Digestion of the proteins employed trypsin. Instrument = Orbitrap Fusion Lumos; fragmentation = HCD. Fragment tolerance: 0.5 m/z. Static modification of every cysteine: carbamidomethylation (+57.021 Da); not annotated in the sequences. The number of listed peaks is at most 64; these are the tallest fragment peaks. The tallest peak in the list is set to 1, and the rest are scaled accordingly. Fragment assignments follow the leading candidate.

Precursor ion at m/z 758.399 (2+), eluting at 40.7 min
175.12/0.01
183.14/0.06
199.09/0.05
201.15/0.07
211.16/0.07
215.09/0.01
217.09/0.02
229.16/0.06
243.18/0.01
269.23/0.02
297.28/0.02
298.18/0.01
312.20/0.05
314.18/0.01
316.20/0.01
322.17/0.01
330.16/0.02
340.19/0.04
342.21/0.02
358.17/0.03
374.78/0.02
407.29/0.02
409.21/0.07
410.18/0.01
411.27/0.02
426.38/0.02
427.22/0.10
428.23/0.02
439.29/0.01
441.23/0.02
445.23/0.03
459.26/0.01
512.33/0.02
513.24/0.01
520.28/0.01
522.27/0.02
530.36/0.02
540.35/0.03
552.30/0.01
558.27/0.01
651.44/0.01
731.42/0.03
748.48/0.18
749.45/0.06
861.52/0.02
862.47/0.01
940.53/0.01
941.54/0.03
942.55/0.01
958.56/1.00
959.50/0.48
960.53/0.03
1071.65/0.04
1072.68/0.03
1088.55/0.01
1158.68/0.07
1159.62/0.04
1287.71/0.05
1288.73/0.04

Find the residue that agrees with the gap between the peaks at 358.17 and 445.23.
The separation is 87.06, consistent with serine (S) at residue mass 87.03.

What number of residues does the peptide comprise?
Residue count: 13.

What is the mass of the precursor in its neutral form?
1514.783 Da, obtained as 2 × (m/z − 1.00728).

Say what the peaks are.
y(1) (175.12); a(2) (201.15); b(2)-H2O (211.16); b(2) (229.16); b(3)-H2O (340.19); b(3) (358.17); y(3) (407.29); b(4)-H2O (427.22); b(4)-H2O+i (428.23); b(4) (445.23); y(4) (520.28); a(5) (530.36); b(5)-H2O (540.35); y(6)-NH3 (731.42); y(6) (748.48); y(7) (861.52); y(7)+i (862.47); y(8)-NH3 (941.54); y(8)-NH3+i (942.55); y(8) (958.56); y(8)+i (959.50); y(9) (1071.65); y(9)+i (1072.68); y(10) (1158.68); y(10)+i (1159.62); y(11) (1287.71); y(11)+i (1288.73)

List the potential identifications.
EVESLPIPMIMTR
Confidence: 0.99
Lower-ranked matches: -